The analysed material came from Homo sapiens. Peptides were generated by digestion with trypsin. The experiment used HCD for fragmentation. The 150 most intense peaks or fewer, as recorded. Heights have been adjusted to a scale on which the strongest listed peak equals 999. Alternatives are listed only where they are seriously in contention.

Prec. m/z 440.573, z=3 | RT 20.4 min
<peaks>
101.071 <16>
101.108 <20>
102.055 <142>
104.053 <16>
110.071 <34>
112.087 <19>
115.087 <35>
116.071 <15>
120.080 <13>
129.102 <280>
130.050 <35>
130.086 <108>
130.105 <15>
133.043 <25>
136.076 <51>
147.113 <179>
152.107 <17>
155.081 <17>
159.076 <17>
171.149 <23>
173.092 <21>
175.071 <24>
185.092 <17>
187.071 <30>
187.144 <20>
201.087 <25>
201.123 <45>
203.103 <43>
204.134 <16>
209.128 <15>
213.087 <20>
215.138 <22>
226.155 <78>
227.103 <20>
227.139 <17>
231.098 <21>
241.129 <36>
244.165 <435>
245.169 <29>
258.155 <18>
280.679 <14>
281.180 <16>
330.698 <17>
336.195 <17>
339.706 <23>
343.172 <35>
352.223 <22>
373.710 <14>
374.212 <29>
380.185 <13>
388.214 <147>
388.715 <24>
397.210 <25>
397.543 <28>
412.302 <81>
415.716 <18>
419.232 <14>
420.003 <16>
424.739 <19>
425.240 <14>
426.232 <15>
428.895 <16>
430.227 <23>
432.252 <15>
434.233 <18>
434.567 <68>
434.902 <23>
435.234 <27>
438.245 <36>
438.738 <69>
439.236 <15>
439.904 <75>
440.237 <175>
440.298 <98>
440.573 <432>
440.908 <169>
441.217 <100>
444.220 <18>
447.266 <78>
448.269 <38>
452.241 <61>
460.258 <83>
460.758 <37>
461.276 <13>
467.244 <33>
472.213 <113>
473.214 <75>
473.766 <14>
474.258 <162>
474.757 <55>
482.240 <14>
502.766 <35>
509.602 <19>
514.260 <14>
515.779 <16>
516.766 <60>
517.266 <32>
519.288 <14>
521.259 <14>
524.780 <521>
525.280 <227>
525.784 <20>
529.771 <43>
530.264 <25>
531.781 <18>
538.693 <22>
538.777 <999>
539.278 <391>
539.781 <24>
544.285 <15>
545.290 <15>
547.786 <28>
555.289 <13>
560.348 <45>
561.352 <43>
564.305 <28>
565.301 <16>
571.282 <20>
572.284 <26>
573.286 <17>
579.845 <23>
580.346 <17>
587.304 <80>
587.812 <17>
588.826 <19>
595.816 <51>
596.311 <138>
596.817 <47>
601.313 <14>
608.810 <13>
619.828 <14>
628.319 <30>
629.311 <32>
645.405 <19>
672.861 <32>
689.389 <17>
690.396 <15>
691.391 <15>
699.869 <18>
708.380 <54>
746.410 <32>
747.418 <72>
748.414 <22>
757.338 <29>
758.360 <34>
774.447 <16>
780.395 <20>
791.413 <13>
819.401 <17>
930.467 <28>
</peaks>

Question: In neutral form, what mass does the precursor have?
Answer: The neutral mass is 1318.697 Da, from (m/z − 1.00728) × 3.

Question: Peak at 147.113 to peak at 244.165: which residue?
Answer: The gap comes to 97.052. The residue that fits is proline (P), residue mass 97.053.

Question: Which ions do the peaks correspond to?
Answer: 147.113: y(1), 244.165: y(2), 531.781: y(9)(2+), 258.155: b(2), 330.698: b(5)(2+), 388.214: b(6)(2+), 438.738: b(7)(2+), 474.258: b(8)(2+), 538.777: b(9)(2+), 587.304: b(10)(2+), 129.102: y(1)-H2O, 130.086: y(1)-NH3, 226.155: y(2)-H2O, 227.139: y(2)-NH3, 426.232: y(4)-H2O, 241.129: b(2)-NH3, 430.227: b(7)-NH3(2+), 529.771: b(9)-H2O(2+), 530.264: b(9)-NH3(2+), 434.567: precursor-H2O(3+), 440.573: precursor(3+), 155.081: int(TA-H2O), 173.092: int(TA), 201.087: int(AE), 227.103: int(EP), 444.220: int(RDTA), 101.108: immonium K, 102.055: immonium E, 112.087: immonium R-NH3, 120.080: immonium F, 130.105: y(1)-H2O isotope, 245.169: y(2) isotope, 388.715: b(6)(2+) isotope, 434.902: precursor-H2O(3+) isotope, 435.234: precursor-H2O(3+) 2nd isotope, 439.236: b(7)(2+) isotope, 440.908: precursor(3+) isotope, 474.757: b(8)(2+) isotope, 539.278: b(9)(2+) isotope, 539.781: b(9)(2+) 2nd isotope

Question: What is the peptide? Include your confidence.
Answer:
1. TRVFRDTAEPK (99%)